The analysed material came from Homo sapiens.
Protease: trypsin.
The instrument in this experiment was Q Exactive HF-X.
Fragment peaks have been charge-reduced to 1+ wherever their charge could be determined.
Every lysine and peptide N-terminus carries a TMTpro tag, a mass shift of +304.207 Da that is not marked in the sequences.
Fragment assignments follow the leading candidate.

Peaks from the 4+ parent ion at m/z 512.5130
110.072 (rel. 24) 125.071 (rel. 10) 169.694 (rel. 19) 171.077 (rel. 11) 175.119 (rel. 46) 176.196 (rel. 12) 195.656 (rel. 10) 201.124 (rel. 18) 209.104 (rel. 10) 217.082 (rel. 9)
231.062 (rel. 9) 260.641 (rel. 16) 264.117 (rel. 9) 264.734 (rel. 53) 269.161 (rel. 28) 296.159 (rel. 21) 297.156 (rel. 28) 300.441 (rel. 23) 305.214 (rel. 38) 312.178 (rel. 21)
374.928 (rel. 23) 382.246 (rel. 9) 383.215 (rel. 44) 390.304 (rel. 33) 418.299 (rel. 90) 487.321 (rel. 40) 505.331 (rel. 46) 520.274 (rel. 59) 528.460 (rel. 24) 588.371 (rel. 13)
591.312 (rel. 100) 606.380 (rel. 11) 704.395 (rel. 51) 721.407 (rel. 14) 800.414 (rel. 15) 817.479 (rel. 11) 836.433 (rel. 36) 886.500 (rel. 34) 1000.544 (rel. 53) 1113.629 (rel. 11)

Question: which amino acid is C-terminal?
Arginine, R.

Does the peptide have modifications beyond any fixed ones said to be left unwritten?
Yes, the peptide bears phosphorylation on S8.

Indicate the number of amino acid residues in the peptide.
15 amino acid residues.

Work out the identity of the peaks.
591.31: y5 | 418.30: b1 | 520.27: y4 | 1000.54: y9-H3PO4 | 704.40: y6 | 175.12: y1 | 505.33: b2 | 383.22: y3 | 487.32: b2-H2O | 305.21: whole tag | 836.43: b5 | 886.50: y8-H3PO4 | 390.30: a1 | 110.07: H immonium | 296.16: y5²⁺ | 312.18: y2 | 260.64: y4²⁺ | 721.41: b4 | 588.37: b3-H2O | 817.48: y7 | 606.38: b3 | 1113.63: y10-H3PO4 | 209.10: internal-AH | 217.08: internal-TD | 231.06: internal-DD

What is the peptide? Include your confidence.
1. LSTDDLNS[Phospho]LIAHAHR	near certain

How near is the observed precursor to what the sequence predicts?
The deviation from the calculated m/z of 512.5128 is +0.4 ppm.